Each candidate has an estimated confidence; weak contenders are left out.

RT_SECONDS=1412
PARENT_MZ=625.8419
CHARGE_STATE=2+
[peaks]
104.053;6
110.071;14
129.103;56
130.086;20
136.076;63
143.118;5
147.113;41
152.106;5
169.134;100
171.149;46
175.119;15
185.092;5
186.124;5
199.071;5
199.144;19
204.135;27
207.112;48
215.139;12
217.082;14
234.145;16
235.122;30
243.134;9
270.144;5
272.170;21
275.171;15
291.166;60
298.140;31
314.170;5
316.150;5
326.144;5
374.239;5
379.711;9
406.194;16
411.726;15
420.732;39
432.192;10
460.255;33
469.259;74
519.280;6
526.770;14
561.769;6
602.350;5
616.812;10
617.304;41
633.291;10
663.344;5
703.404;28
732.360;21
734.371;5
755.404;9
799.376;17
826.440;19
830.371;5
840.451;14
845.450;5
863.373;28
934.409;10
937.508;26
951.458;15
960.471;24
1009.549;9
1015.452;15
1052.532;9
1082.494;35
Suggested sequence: VVDPHTVEVAGK
Chance of being right: 99%
Modifications: none
Chemical formula: C55H91N15O18
Calculated mass: 1249.6667 Da
Precursor mass error: +2.1 ppm
Intensity explained: 40%
Backbone bonds with an ion: 9 of 11
Protein: Glutathione reductase (gor, Q1D9Y5)
Residues: 117-128
Peak labels: 469.259 (y(9)(2+)), 129.103 (y(1)-H2O), 171.149 (a(2)), 147.113 (y(1)), 420.732 (y(8)(2+)), 460.255 (y(9)-H2O(2+)), 703.404 (y(7)), 204.135 (y(2)), 937.508 (y(9)), 130.086 (y(1)-NH3), 199.144 (b(2)), 411.726 (y(8)-H2O(2+)), 275.171 (y(3)), 840.451 (y(8)), 526.770 (y(10)(2+)), 110.071 (Imm-H), 1052.532 (y(10)), 314.170 (b(3)), 374.239 (y(4)), 186.124 (y(2)-H2O), 602.350 (y(6)), 663.344 (int. PHTVEV)

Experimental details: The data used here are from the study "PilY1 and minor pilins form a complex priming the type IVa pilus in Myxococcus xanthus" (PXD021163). In terms of species, the sample is from Myxococcus xanthus DK 1622. The enzyme used for digestion was trypsin. Spectra from Q Exactive.